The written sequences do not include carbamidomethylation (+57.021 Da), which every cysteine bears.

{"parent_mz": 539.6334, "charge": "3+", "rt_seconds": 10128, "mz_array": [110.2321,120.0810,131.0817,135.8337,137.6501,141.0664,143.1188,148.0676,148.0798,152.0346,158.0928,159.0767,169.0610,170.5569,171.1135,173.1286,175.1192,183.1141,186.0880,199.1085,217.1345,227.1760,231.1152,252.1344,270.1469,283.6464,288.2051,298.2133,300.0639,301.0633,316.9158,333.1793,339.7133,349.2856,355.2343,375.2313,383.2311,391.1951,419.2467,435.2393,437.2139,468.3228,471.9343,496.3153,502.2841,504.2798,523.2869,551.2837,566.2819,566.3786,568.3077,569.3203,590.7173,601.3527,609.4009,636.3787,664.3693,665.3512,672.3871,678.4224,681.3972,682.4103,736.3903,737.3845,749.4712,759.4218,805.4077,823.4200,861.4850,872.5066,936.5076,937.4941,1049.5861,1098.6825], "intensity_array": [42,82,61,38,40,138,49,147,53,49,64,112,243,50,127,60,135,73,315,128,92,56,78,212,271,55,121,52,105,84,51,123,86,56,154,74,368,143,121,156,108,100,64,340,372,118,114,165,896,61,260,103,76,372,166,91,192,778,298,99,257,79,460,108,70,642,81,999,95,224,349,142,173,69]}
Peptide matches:
1. ANPTALLLSAVM(ox)MLR (confidence 70%)
2. ANPTALLLSAVMM(ox)LR (confidence 30%)
Localization is not certain.
Organism: Caenorhabditis elegans
Measured neutral mass: 1615.878 Da
Peak labels for the leading candidate: 131.08 is int. SA-28, 141.07 is int. SA-18, 143.12 is int. AV-28, 158.09 is a(2), 159.08 is int. SA, 169.06 is b(2)-17, 171.11 is int. AV, 175.12 is y(1), 186.09 is b(2), 199.11 is int. PT, 227.18 is int. LL, 252.13 is int. PTA-18, 270.15 is int. PTA, 283.65 is y(4)(2+), 288.21 is y(2), 298.21 is int. ALL, 333.18 is y(5)(2+), 383.23 is int. PTAL, 419.25 is y(3), 437.21 is b(5)-18, 496.32 is int. PTALL, 502.28 is y(4)-64, 551.28 is b(6)-17, 566.28 is y(4), 568.31 is b(6), 601.35 is y(5)-64, 609.40 is int. PTALLL, 664.37 is b(7)-17, 665.35 is y(5), 672.39 is y(6)-64, 681.40 is b(7), 736.39 is y(6), 759.42 is y(7)-64, 805.41 is y(7)-18, 823.42 is y(7), 872.51 is y(8)-64, 936.51 is y(8), 1049.59 is y(9), 1098.68 is y(10)-64

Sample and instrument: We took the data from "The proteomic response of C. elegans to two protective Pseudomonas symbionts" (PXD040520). Sample organism: Caenorhabditis elegans. Digest: trypsin. The fragmentation method was HCD, and the measurements were made on Orbitrap Fusion Lumos.